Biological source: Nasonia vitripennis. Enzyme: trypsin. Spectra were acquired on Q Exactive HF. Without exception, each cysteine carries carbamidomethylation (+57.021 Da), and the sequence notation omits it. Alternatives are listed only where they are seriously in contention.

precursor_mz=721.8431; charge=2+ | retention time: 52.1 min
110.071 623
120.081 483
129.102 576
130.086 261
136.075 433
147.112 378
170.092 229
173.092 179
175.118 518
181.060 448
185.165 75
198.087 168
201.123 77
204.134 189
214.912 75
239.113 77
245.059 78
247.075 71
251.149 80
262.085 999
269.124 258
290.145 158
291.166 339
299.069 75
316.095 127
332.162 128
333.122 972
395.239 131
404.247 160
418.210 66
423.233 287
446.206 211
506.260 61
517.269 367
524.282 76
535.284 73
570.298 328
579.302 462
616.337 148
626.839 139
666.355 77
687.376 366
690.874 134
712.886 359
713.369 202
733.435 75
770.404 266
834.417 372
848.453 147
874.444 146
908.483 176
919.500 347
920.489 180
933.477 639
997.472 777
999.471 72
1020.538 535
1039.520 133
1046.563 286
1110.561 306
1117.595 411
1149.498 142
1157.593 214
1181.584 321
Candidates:
1) NM(ox)ALYM(ox)AVNIDR, near certain
Modified residues: oxidation on M2 and oxidation on M6
Formula: C60H99N17O20S2
Calculated monoisotopic mass: 1441.6694 Da
From protein: Presequence protease, mitochondrial (100120144, A0A7M7G4T9)
Residues: 754-765
Taxon: Nasonia vitripennis
Identified fragments: imm. Y = 136.075, y1 = 175.118, b2-CH4SO = 198.087, b2-NH3 = 245.059, b2 = 262.085, b3-CH4SO = 269.124, y2 = 290.145, b3-NH3 = 316.095, M(ox)AL internal = 332.162, b3 = 333.122, a4 = 418.210, b4 = 446.206, y4 = 517.269, y5 = 616.337, y6 = 687.376, y7 = 834.417, y8-CH4SO = 933.477, y8 = 997.472, y9-CH4SO = 1046.563, y9 = 1110.561, y10-CH4SO = 1117.595, y10 = 1181.584